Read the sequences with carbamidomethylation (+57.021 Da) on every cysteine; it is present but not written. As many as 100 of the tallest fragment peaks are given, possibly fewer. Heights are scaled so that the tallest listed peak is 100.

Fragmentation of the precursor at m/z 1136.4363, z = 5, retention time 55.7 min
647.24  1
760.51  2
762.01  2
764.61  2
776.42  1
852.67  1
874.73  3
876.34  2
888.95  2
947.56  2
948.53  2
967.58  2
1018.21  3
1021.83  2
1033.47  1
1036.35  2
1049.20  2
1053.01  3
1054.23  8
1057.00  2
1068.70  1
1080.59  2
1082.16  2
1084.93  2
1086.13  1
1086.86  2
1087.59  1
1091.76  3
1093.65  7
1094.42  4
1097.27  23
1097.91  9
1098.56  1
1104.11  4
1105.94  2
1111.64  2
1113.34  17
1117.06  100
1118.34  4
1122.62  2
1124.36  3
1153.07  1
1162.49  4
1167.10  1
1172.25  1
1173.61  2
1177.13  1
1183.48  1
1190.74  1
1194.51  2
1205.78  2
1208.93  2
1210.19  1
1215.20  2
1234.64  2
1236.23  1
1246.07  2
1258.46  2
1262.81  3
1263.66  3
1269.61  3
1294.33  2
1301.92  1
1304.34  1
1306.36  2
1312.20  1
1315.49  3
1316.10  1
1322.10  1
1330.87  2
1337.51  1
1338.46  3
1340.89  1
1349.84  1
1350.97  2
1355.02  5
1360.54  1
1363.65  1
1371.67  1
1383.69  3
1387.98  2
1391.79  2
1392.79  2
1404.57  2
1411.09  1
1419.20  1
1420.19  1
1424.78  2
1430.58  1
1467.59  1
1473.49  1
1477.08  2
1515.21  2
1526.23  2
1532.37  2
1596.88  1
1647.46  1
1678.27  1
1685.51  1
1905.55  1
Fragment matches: -
Ranked matches: no reliable match
Observed mass: 5677.145 Da

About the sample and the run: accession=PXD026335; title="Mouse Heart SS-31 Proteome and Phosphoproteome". The sample is from Mus musculus. Recorded for this sample: material: heart; extract: phosphopeptide enrichment (Fe-IMAC); method: LTQ Orbitrap Velos, CID ion trap MS/MS. Cleaved with trypsin. MS2 fragmentation method: CID. Fragment masses are of low resolution, good to about 0.5 m/z.